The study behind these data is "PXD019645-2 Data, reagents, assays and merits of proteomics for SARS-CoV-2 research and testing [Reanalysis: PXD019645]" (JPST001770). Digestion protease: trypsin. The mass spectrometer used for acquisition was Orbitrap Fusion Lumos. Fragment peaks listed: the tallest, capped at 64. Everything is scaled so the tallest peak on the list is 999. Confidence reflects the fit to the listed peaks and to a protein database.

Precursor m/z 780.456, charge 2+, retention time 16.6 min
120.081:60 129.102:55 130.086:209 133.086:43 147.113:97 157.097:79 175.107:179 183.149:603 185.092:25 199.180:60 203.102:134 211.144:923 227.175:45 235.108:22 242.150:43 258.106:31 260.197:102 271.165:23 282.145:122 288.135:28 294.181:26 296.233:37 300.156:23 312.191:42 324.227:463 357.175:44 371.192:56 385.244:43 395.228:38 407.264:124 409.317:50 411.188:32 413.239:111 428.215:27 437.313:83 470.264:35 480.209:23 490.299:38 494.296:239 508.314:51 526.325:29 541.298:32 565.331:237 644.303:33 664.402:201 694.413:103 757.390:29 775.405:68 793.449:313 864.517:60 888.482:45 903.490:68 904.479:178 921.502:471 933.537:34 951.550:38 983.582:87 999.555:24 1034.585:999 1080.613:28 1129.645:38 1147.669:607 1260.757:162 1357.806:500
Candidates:
* TTPLILQEVASFLK	high, 99%
Mods: none
Matched intensity: 90%
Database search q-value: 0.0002
Observed mass: 1558.897 Da
Order not fixed by the main ion series: none
Peak identities: y1 at 147.113, y2 at 260.197, y3 at 407.264, y4 at 494.296, y5 at 565.331, y6 at 664.402, y7 at 793.449, y8 at 921.502, y9 at 1034.585, y10 at 1147.669, y11 at 1260.757, y12 at 1357.806, b2 at 203.102, b3 at 300.156, b4 at 413.239, b5 at 526.325, y1-H2O at 129.102, y1-NH3 at 130.086, y8-H2O at 903.490, y8-NH3 at 904.479, b2-H2O at 185.092, b3-H2O at 282.145, b4-H2O at 395.228, b5-H2O at 508.314, a2 at 175.107, a4 at 385.244, internal-PL-CO at 183.149, internal-LI-CO at 199.180, internal-PL at 211.144, internal-LI at 227.175, internal-SF at 235.108, internal-LQ at 242.150, internal-QE at 258.106, internal-TPL-H2O at 294.181, internal-TPL at 312.191, internal-PLI at 324.227, internal-QEV at 357.175, internal-LQE at 371.192, internal-QEVA at 428.215, internal-PLIL at 437.313, internal-PLILQE at 694.413, Imm-F at 120.081